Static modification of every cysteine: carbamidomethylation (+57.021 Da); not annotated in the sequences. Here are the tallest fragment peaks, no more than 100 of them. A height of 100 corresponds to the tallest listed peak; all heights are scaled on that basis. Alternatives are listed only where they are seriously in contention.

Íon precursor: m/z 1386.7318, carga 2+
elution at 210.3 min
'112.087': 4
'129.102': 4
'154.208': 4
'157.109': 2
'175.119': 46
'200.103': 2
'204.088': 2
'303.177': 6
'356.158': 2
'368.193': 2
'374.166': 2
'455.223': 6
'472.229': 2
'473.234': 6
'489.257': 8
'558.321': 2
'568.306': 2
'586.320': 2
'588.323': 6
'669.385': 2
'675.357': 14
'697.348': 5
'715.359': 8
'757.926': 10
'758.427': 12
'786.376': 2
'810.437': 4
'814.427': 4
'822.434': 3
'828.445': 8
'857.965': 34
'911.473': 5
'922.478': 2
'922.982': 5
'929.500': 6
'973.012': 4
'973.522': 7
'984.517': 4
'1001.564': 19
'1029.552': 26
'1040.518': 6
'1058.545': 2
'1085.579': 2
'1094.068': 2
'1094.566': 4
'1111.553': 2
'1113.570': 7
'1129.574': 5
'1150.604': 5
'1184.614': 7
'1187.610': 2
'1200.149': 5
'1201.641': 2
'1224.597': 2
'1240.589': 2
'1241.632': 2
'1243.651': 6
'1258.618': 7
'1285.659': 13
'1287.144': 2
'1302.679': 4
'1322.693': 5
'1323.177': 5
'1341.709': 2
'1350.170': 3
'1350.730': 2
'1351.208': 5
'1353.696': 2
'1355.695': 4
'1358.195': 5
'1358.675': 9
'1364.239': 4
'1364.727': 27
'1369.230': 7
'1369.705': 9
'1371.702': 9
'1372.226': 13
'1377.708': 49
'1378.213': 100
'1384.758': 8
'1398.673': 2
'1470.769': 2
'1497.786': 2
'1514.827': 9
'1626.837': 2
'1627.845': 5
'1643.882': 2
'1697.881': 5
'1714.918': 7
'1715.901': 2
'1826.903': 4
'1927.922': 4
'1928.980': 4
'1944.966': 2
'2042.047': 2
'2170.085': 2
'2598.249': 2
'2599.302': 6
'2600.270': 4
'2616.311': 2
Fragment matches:
112.087,Imm-R-NH3
157.109,y_1-H2O
175.119,y_1
200.103,b_3
303.177,y_2
356.158,b_5-H2O
374.166,b_5
455.223,b_6-H2O
472.229,y_3-NH3
473.234,b_6
489.257,y_3
558.321,a_7
568.306,b_7-H2O
586.320,b_7
588.323,y_4
675.357,y_5
697.348,b_8-H2O
715.359,b_8
757.926,y_13²⁺
758.427,y_13²⁺ 13C
810.437,b_9-H2O
814.427,y_6-NH3
828.445,b_9
857.965,y_15²⁺
911.473,b_10-H2O
922.478,y_16²⁺
929.500,b_10
973.012,y_17²⁺
973.522,y_17²⁺ 13C
1001.564,y_8
1029.552,y_18²⁺
1040.518,b_11-H2O
1058.545,b_11
1094.068,y_19²⁺
1094.566,y_19²⁺ 13C
1111.553,b_12-H2O
1113.570,y_9-NH3
1129.574,b_12
1150.604,y_20²⁺
1184.614,y_10-NH3
1200.149,y_21²⁺
1201.641,y_10
1240.589,b_13-H2O
1243.651,y_22²⁺
1258.618,b_13
1285.659,y_11-NH3
1302.679,y_11
1322.693,y_24²⁺
1353.696,b_14-H2O
1371.702,b_14
1377.708,precursor-H2O²⁺
1378.213,precursor-NH3²⁺
1470.769,b_15
1514.827,y_13
1643.882,y_14
1697.881,y_15-NH3
1714.918,y_15
Top candidate: GAASSVLELTEAELVTAEAVRSVWQR - 99%
Formula: C120H198N34O41 | Intensity explained: 75% | Cleavages seen: 21 of 25 | Source protein: Cytosolic 10-formyltetrahydrofolate dehydrogenase (ALDH1L1, O75891) | Protein positions: 308-333 | Precursor neutral mass: 2771.449 Da | Order taken from the database: G1-A2, A17-E18, A19-R21

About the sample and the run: Taxon: Homo sapiens. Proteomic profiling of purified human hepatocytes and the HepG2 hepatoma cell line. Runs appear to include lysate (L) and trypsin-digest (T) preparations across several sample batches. The sample: method: Q Exactive, LC-MS/MS. Cleavage enzyme: trypsin. Note that fragmentation was by HCD.